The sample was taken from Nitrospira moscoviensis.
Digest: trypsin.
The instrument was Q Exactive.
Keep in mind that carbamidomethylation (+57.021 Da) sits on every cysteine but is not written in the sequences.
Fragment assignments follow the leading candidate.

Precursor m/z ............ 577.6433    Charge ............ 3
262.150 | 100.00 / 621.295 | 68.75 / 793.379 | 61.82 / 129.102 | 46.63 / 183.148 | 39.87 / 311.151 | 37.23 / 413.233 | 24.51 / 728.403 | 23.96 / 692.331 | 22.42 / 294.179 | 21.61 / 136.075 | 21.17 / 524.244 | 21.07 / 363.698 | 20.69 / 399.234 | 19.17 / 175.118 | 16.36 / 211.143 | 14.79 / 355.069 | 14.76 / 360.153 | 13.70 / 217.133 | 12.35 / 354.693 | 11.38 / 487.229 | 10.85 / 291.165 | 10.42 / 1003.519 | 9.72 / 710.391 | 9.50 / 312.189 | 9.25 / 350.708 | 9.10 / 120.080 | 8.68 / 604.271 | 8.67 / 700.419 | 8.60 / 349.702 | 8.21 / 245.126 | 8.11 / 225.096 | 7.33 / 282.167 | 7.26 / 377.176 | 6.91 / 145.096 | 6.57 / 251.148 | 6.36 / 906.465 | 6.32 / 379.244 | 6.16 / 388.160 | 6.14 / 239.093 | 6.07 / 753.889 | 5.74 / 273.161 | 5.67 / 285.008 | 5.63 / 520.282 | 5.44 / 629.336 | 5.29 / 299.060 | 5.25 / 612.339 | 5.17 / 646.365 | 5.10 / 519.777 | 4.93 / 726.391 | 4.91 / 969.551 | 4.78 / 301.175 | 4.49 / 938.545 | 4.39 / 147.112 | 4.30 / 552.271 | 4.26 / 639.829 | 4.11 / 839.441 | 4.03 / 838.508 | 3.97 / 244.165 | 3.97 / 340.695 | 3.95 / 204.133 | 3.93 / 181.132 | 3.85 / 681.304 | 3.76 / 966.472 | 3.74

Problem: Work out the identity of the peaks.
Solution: 175.118 is y1+ +R, 262.150 is y2+ +S, 377.176 is y3+ +D, 524.244 is y4+ +F, 621.295 is y5+ +P, 311.151 is y5++, 692.331 is y6+ +A, 793.379 is y7+ +T, 906.465 is y8+ +I, 1003.519 is y9+ +P, 379.244 is b3+ +KIH, 629.336 is b5+ +SY, 728.403 is b6+ +V, 413.233 is b7++ +P, 938.545 is b8+ +I, 245.126 is y2-NH3+, 360.153 is y3-NH3+, 604.271 is y5-NH3+, 710.391 is b6-H2O+, 726.391 is b13-H2O++, 183.148 is int PI-CO, 211.143 is int PI, 225.096 is int HS, 251.148 is int IH, 294.179 is int PIT-H2O, 312.189 is int PIT, 388.160 is int HSY, 487.229 is int HSYV, 120.080 is Imm-F, 136.075 is Imm-Y

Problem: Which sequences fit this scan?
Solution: KIHSYVPITAPFDSR, 99%

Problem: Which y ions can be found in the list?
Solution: y1, y2, y3, y4, y5, y6, y7, y8 and y9.